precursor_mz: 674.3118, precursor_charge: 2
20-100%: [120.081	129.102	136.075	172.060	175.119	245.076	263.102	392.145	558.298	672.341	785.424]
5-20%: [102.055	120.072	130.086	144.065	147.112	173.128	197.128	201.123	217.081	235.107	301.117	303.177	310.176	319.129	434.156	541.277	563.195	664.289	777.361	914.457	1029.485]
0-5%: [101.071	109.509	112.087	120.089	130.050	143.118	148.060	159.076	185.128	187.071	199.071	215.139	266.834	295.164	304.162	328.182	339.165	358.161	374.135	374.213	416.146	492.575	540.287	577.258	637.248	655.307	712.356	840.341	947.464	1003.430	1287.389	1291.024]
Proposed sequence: [+42.0106]-EFDELNPSAQR, probability 99%
Mods: acetylation on the N-terminus | Formula: C57H86N16O22 | Error: -0.9 ppm | Matched intensity: 73% | Bond coverage: 9 of 10 | From protein: Sarcoplasmic/endoplasmic reticulum calcium ATPase 2 (ATP2A2, P16615) | Position in protein: 656-666 | Species: Homo sapiens | Stretches of unproven order: P7-S8
Fragment assignments: 120.081 [Imm-F]; 558.298 [y5+]; 263.102 [internal-FD]; 672.341 [y6+]; 392.145 [internal-FDE]; 785.424 [y7+]; 175.119 [y1+]; 172.060 [b1+]; 245.076 [internal-DE]; 1029.485 [y9+]; 102.055 [Imm-E]; 235.107 [internal-FD-CO]; 434.156 [b3+]; 303.177 [y2+]; 144.065 [a1+]; 319.129 [b2+]; 563.195 [b4+]; 301.117 [b2-H2O+]; 541.277 [y5-NH3+]; 217.081 [internal-DE-CO]; 416.146 [b3-H2O+]; 101.071 [Imm-Q]; 374.135 [internal-FDE-H2O]; 374.213 [y3+]; 358.161 [internal-DEL]; 540.287 [y5-H2O+]; 112.087 [Imm-R-NH3]; 159.076 [internal-SA]

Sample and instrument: Derived from Homo sapiens. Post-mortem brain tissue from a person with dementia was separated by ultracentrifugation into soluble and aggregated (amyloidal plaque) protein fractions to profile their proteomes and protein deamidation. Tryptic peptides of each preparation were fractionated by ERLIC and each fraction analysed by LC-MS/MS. The digestion used trypsin. Fragmentation was carried out by HCD.